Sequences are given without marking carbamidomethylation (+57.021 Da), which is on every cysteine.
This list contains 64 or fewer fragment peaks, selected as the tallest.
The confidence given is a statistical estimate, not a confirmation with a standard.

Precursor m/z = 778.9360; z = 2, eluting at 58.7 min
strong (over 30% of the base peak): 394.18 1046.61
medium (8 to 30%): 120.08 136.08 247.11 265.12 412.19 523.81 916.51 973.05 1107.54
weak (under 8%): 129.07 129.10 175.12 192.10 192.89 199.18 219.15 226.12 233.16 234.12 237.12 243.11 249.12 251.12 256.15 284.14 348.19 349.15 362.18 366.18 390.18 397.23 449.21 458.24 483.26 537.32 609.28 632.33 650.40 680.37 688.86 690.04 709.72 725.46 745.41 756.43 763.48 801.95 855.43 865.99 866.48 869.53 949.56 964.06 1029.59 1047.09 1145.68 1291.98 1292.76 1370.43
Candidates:
1. YTFVPWLLSFKR (0.99)
Molecular formula: C79H113N17O16 | Calculated mass: 1555.8551 Da | Backbone bonds with an ion: 8 of 11 | Protein: Tumor necrosis factor ligand superfamily member 13B (TNFSF13B, Q9Y275) | Species: Homo sapiens | Order not fixed by the main ion series: Y1-T2, S9-K11
Marked peaks:
120.08 imm F
136.08 imm Y
175.12 y(1)
237.12 a(2)
247.11 b(2)-H2O
249.12 internal-TF
256.15 internal-PW-CO
265.12 b(2)
284.14 internal-PW
348.19 internal-TFV
394.18 b(3)-H2O
397.23 internal-PWL
412.19 b(3)
523.81 y(8)++
537.32 y(4)
650.40 y(5)
763.48 y(6)
949.56 y(7)
1029.59 y(8)-NH3
1046.61 y(8)
1145.68 y(9)
1292.76 y(10)

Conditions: Origin (species): Homo sapiens. Fragmented using HCD.